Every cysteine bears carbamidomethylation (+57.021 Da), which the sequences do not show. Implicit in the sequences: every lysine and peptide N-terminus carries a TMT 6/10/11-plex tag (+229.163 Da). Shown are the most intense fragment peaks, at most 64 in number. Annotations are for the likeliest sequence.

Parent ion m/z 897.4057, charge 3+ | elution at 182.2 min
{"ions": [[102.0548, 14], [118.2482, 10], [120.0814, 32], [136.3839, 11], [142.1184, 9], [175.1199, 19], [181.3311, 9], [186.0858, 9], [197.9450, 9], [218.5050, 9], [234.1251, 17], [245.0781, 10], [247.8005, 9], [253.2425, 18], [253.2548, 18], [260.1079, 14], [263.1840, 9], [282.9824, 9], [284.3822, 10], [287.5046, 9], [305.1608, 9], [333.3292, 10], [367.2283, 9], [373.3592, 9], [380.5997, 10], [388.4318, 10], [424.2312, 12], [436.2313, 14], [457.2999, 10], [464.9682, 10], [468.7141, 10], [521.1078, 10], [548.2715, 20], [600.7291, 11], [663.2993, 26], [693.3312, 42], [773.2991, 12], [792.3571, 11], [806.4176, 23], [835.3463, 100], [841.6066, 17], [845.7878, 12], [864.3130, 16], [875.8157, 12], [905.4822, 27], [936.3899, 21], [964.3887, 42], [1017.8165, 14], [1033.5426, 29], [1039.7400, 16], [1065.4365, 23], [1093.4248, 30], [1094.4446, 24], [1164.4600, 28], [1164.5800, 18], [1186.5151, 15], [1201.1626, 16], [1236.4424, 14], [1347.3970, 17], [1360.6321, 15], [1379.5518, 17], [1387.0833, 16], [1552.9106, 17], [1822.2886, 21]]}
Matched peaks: 175.1199 [y(1) +R]; 436.2313 [y(3) +NF]; 693.3312 [y(5) +QE]; 806.4176 [y(6) +I]; 905.4822 [y(7) +V]; 1033.5426 [y(8) +Q]; 1164.5800 [y(9) +M]; 548.2715 [b(3) +GTC]; 663.2993 [b(4) +D]; 835.3463 [b(6) +GD]; 964.3887 [b(7) +E]; 1093.4248 [b(8) +E]; 1164.4600 [b(9) +A]; 1379.5518 [b(11) +TN]; 305.1608 [y(2)-NH3]; 936.3899 [a(7)]; 1065.4365 [a(8)]; 245.0781 [internal DE]; 260.1079 [internal MQ]; 102.0548 [imm. E]; 120.0814 [imm. F]
Match: GTCDGDEEATNFMQVIQENFR
Chance of being right: 99%
Chemical formula: C109[13C]4H173N30[15N]O41S2
Calculated monoisotopic mass: 2689.1951 Da
Error: +0.1 ppm
Bonds covered: 14 of 20
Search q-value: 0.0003
Protein: Tetraspanin (MGAL_10B063026, A0A8B6DN29)
Protein positions: 129-149
Species: Mytilus galloprovincialis

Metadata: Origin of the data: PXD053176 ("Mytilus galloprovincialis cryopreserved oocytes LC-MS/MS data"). Biological source: Mytilus galloprovincialis. Sample conditions: material: oocytes; multiplexed conditions: seawater control, DMSO 1.5 M, ethylene glycol 1.5 M, each cryoprotectant with flash freezing or monitored slow freezing; fraction: 4. Proteolysis: trypsin. Source instrument: LTQ Orbitrap Elite.